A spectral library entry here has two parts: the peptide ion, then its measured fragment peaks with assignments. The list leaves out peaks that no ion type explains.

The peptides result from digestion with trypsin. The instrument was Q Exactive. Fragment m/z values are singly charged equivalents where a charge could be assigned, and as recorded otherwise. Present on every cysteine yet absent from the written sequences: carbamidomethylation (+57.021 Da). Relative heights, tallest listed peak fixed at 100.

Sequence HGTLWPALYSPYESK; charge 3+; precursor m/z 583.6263
986.468: 15 = y8
876.463: 11 = b8
873.393: 32 = y7
769.393: 7 = y13-H2O²⁺ iso1
768.898: 6 = y13-H2O²⁺
763.385: 38 = b7
710.330: 43 = y6
692.346: 13 = b6
664.354: 32 = a6
623.304: 54 = y5
605.286: 6 = y5-H2O
595.296: 100 = b5
577.293: 10 = b5-H2O
567.299: 21 = a5
477.196: 10 = SPYE internal
409.219: 18 = b4
391.208: 6 = b4-H2O
390.166: 11 = PYE internal
382.196: 6 = b7²⁺
345.176: 8 = y3-H2O
312.155: 10 = y5²⁺
296.134: 12 = b3
282.180: 6 = PAL internal
261.123: 11 = PY internal
234.144: 13 = y2
233.127: 12 = PY-CO internal
217.081: 23 = ES internal
195.088: 15 = b2
169.097: 26 = PA internal
159.091: 39 = immonium W
147.112: 19 = y1
141.102: 10 = PA-CO internal
136.075: 75 = immonium Y
130.086: 15 = y1-NH3
129.102: 26 = y1-H2O
110.071: 44 = immonium H
102.055: 10 = immonium E
Certainty: confident

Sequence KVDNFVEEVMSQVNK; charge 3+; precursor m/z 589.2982
1060.524: 12 = b9
961.464: 21 = b8
934.466: 6 = y8
832.412: 20 = b7
805.413: 18 = y7
706.350: 72 = y6
703.374: 23 = b6
604.308: 46 = b5
587.279: 26 = b5-NH3
575.312: 74 = y5
488.286: 7 = y4
476.215: 12 = VDNF internal
471.253: 9 = y4-NH3
457.236: 15 = b4
446.203: 7 = VMSQ internal
440.211: 12 = b4-NH3
377.144: 12 = DNF internal
360.223: 23 = y3
358.158: 6 = VEE internal
347.136: 13 = MSQ internal
343.197: 6 = b3
315.165: 8 = SQV internal
261.155: 56 = y2
259.092: 20 = EE internal
244.128: 11 = y2-NH3
241.081: 14 = EE-H2O internal
230.076: 7 = DN internal
229.117: 11 = VE internal
216.097: 34 = SQ internal
201.123: 7 = VE-CO internal
147.112: 26 = y1
130.086: 19 = y1-NH3
129.102: 46 = y1-H2O
120.081: 100 = immonium F
104.053: 28 = immonium M
102.055: 49 = immonium E
101.071: 20 = immonium Q
Certainty: confident

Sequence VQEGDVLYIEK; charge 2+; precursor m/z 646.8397
1176.572: 17 = y10-NH3
1175.593: 43 = y10-H2O
1065.541: 67 = y9
936.500: 38 = y8
764.455: 27 = y6
665.387: 33 = y5
552.302: 59 = y4
512.198: 13 = b5-NH3
389.239: 43 = y3
385.207: 12 = GDVL internal
357.179: 10 = b3
302.099: 7 = EGD internal
276.154: 60 = y2
272.125: 14 = GDV internal
258.145: 29 = y2-H2O
258.107: 16 = QE internal
243.134: 9 = IE internal
230.114: 8 = QE-CO internal
228.134: 100 = b2
211.108: 65 = b2-NH3
200.139: 12 = a2
147.113: 32 = y1
136.076: 18 = immonium Y
130.086: 18 = y1-NH3
129.102: 22 = y1-H2O
Certainty: confident

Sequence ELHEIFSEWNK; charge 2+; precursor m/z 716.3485
1189.560: 48 = y9
1172.536: 5 = y9-NH3
1052.502: 29 = y8
924.464: 11 = y7 iso1
923.459: 10 = y7
838.407: 4 = b7-H2O
810.373: 25 = y6
751.377: 4 = b6-H2O
663.304: 15 = y5
622.319: 8 = b5
604.305: 18 = b5-H2O
509.234: 36 = b4
491.225: 35 = b4-H2O
481.241: 4 = a4
447.235: 23 = y3
380.192: 46 = b3
362.181: 49 = b3-H2O
267.109: 31 = HE internal
261.156: 32 = y2
249.098: 12 = HE-H2O internal
244.129: 11 = y2-NH3
243.134: 7 = b2
239.113: 9 = HE-CO internal
235.108: 4 = FS internal
217.080: 4 = SE internal
215.139: 19 = a2
159.091: 47 = immonium W
147.113: 26 = y1
130.086: 25 = y1-NH3
129.102: 61 = y1-H2O
120.081: 19 = immonium F
110.071: 100 = immonium H
102.056: 4 = a1
Certainty: confident